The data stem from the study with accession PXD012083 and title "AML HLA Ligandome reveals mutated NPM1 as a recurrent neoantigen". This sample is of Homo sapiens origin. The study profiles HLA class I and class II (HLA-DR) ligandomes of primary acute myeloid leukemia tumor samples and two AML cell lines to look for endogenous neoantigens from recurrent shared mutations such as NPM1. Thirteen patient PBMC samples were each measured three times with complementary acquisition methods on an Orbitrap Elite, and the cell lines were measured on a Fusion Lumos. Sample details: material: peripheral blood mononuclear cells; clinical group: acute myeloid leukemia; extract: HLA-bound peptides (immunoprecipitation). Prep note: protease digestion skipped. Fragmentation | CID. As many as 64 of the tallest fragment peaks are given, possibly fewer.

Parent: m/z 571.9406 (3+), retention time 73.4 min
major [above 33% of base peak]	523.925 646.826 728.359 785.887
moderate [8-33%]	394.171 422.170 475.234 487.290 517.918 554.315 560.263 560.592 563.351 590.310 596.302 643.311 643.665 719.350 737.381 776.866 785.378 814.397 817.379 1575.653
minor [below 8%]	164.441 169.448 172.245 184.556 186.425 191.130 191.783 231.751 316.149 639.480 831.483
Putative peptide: SGNYTKGGPDFSNLEK
Probability correct: 0.90
Mods: none
Chemical formula: C74H112N20O27
Precursor mass error: -0.4 ppm
Backbone bonds with an ion: 7 of 15
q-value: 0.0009
Protein match: NudC domain-containing protein 2 (NUDCD2, Q8WVJ2)
Residues: 142-157
Protein's organism: Homo sapiens
Order not shown by the fragments: S1-G2, K6-G8, P9-D10, S12-K16
Fragment matches: a_4 = 394.17, b_4 = 422.17, y_8^2+ = 475.23, y_14^3+ = 523.93, y_5 = 590.31, y_11^2+ = 596.30, y_12^2+ = 646.83, y_13-H2O^2+ = 719.35, y_13^2+ = 728.36, y_6 = 737.38, y_14-NH3^2+ = 776.87, y_14^2+ = 785.38